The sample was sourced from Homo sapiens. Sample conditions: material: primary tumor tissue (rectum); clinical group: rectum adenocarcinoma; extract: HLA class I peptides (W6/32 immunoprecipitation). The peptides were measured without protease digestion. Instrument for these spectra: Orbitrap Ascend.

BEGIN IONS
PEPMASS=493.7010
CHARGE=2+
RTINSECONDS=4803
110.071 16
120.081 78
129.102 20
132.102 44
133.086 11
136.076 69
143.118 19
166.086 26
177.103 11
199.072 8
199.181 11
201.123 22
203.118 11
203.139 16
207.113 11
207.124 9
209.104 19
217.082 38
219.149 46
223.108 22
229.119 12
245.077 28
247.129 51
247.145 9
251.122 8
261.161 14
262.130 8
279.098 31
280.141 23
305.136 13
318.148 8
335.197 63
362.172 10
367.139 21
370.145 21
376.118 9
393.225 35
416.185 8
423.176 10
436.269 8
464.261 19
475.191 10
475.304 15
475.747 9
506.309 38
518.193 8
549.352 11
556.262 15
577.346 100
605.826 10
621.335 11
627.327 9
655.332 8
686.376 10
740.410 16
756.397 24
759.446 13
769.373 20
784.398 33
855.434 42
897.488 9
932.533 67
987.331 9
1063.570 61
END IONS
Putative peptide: DEMAAVM[Oxidation]GF
Assignment confidence: 0.99
Formula: C41H63N9O15S2
Share of listed intensity explained: 16%
Bonds covered: 6 of 8
Measured neutral mass: 985.387 Da
Order not shown by the fragments: D1-E2
Fragment assignments: 120.08 = immonium F; 166.09 = y1; 217.08 = a2; 223.11 = y2; 245.08 = b2; 370.15 = y3; 376.12 = b3; 518.19 = b5
Apparently also in the isolation window: HAAIIAYDL [z=2] - 132.10 = y1; 209.10 = b2; 247.13 = y2; 280.14 = b3; 393.23 = b4; 506.31 = b5; 577.35 = b6; 740.41 = b7; 855.43 = b8